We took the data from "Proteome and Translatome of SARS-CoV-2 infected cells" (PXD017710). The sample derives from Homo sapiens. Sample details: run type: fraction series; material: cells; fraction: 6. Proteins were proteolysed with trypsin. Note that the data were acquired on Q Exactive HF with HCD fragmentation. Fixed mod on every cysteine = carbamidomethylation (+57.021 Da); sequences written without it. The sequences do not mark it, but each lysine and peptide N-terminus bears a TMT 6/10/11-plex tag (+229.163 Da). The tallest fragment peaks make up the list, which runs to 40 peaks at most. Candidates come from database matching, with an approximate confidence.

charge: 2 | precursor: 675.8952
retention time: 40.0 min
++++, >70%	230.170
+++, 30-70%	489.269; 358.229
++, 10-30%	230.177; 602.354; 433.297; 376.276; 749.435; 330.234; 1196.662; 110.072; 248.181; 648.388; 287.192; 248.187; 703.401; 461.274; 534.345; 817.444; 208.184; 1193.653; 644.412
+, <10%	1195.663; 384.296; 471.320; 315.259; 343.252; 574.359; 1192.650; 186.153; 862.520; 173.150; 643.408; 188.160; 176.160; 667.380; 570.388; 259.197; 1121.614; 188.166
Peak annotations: y1 (376.276); y2 (433.297); y3 (534.345); y4 (648.388); y5 (749.435); y6 (862.520); b1 (287.192); b2 (358.229); b3 (489.269); b4 (602.354); b5 (703.401); b6 (817.444); a1 (259.197); a2 (330.234); a3 (461.274); a4 (574.359); p-NH3^2 (667.380); whole tag (230.170)
Best candidate: GAMLTNTGK (99%)
Share of listed intensity explained: 63%
Bonds covered: 8 of 8
Species: Homo sapiens
Order not fixed by the main ion series: none